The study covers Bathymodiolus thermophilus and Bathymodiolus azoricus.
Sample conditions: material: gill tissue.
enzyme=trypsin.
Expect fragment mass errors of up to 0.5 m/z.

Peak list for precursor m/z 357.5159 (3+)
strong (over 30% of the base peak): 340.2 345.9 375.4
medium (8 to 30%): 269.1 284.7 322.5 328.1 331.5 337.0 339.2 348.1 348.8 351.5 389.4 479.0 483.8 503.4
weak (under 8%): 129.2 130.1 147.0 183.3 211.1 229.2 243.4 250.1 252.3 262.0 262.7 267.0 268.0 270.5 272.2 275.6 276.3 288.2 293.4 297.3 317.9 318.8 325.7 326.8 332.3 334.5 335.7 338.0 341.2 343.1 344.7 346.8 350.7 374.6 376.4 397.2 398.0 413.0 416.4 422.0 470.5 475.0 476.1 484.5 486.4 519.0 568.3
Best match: NNHTTQSLR (confidence 0.95)
Modified residues: none; Chemical formula: C42H71N17O16; Explained intensity: 20%; Bond coverage: 5 of 8; Observed mass: 1069.526 Da
Identified fragments: [(229.2, "b2"), (284.7, "b5²⁺"), (288.2, "y2"), (348.8, "b6²⁺"), (375.4, "y3"), (376.4, "y3 iso1"), (479.0, "y8²⁺"), (503.4, "y4"), (568.3, "b5")]